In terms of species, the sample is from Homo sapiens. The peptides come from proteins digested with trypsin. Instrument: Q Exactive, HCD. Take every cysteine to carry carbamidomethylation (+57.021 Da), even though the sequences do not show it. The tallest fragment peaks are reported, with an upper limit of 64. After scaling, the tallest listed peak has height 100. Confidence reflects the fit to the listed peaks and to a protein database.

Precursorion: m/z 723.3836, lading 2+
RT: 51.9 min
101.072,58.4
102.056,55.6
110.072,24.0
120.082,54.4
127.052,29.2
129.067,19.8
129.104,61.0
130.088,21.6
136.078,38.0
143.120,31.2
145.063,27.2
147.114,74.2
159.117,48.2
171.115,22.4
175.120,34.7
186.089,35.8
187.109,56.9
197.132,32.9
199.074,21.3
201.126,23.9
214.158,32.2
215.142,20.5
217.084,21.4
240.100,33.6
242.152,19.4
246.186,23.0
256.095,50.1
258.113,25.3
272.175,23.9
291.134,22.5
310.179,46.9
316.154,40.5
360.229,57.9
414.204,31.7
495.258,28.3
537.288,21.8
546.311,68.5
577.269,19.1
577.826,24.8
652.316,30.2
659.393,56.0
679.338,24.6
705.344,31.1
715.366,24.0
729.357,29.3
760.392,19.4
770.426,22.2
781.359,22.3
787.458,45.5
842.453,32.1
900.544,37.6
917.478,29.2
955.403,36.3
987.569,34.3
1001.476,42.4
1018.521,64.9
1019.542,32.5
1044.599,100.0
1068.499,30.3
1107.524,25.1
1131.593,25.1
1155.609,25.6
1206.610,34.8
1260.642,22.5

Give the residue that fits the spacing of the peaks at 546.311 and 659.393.
Difference 113.082, in line with leucine or isoleucine (L/I) (residue mass 113.084).

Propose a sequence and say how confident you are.
GSEQGSLQLWNVK (0.99)

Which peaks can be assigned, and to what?
y9 1044.599; y1 147.114; y4 546.311; y1-H2O 129.104; imm Q 101.072; y3 360.229; y5 659.393; imm E 102.056; b3-H2O 256.095; y6 787.458; y7 900.544; y8 987.569; b2-H2O 127.052; b2 145.063; y10-H2O^2 577.826; y2 246.186; y6-NH3 770.426; y1-NH3 130.088